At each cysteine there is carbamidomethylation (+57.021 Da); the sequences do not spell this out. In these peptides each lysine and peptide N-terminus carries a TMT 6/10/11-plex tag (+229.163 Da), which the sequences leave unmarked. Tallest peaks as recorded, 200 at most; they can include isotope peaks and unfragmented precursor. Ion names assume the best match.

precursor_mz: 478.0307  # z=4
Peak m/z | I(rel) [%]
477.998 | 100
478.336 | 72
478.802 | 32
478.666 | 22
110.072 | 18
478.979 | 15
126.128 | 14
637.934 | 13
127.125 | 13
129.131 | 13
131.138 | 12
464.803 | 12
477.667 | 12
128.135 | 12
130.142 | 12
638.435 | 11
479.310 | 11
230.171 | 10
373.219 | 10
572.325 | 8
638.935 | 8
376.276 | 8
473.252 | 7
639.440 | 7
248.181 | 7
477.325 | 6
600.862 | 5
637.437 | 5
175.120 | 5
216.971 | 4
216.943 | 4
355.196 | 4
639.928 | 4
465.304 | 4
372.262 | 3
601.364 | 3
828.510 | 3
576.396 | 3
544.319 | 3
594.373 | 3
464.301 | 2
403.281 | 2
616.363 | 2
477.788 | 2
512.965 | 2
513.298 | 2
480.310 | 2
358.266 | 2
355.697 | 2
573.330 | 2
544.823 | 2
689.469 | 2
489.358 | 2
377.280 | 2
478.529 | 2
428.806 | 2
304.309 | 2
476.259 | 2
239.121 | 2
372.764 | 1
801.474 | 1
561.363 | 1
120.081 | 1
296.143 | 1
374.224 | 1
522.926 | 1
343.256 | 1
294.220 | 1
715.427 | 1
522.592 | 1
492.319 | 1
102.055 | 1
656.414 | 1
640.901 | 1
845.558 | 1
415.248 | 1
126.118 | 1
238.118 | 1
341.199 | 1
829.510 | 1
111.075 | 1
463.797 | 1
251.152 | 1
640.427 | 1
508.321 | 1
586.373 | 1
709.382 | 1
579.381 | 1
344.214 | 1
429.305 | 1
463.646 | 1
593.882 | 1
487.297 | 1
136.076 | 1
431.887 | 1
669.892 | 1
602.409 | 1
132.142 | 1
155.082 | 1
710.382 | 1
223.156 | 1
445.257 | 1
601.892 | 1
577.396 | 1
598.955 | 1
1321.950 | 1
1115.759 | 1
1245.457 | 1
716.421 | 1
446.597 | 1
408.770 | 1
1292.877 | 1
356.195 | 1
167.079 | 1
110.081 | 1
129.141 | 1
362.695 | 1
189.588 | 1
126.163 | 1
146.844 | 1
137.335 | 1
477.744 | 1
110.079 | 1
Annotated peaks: 175.120 y1, 373.219 y3, 544.319 y7²⁺, 600.862 y8²⁺, 446.597 y9³⁺, 344.214 b1, 473.252 b2, 572.325 b3, 709.382 b4, 355.196 b4²⁺, 476.259 b6²⁺, 512.965 b9³⁺, 445.257 a2, 586.373 internal IKD, 102.055 imm(E), 110.072 imm(H), 230.171 cleaved tag, 126.118 reporter, 126.128 reporter, 127.125 reporter, 128.135 reporter, 129.131 reporter, 129.141 reporter, 130.142 reporter, 131.138 reporter, 111.075 imm(H) M+1, 132.142 reporter M+1, 355.697 b4²⁺ M+1, 374.224 y3 M+1, 513.298 b9³⁺ M+1, 544.823 y7²⁺ M+1, 573.330 b3 M+1, 601.364 y8²⁺ M+1, 710.382 b4 M+1
Candidate peptides:
1. NEVHLEIKDPTR [almost certain, 99%]
Chemical formula: C78[13C]8H143N21[15N]2O25 | Theoretical neutral mass: 1908.0835 Da | Share of listed intensity explained: 28% | Bonds covered: 8 of 11 | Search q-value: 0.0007 | Precursor neutral mass: 1908.094 Da

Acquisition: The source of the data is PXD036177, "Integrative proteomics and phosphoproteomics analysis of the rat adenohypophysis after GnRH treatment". The sample was prepared from Rattus norvegicus. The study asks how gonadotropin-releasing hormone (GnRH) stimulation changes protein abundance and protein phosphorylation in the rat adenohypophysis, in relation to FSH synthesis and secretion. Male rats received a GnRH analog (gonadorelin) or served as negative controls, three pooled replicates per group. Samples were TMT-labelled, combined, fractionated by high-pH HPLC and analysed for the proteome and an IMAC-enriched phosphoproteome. Sample conditions: material: adenohypophysis; multiplexed conditions: negative control and GnRH (gonadorelin) treated. Peptides were produced with trypsin as the protease. Acquired on Q Exactive HF with HCD.